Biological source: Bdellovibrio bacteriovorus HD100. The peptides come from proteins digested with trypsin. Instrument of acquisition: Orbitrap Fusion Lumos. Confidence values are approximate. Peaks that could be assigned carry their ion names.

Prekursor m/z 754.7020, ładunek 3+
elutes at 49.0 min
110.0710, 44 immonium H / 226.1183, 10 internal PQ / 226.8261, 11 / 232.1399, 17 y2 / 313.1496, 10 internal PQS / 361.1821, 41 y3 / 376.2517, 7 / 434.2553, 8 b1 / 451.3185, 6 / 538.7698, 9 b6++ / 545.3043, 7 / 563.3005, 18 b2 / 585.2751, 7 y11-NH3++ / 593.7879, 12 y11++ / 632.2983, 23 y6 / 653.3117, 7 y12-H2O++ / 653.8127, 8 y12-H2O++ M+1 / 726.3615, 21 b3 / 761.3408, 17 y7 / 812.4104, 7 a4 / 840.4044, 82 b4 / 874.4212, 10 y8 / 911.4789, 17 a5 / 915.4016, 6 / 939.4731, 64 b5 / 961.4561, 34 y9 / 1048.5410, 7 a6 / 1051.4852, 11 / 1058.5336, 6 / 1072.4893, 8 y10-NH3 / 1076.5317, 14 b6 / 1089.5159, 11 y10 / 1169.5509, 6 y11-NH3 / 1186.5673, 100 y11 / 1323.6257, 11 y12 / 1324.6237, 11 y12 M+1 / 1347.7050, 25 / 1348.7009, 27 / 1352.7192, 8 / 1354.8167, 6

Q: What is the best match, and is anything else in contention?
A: [TMTpro]-EEYNVHPQSIEGVDEGR
Est. probability: 0.99

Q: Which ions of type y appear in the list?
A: y2, y3, y6, y7, y8, y9, y10, y11 and y12.

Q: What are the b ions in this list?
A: b1, b2, b3, b4, b5 and b6.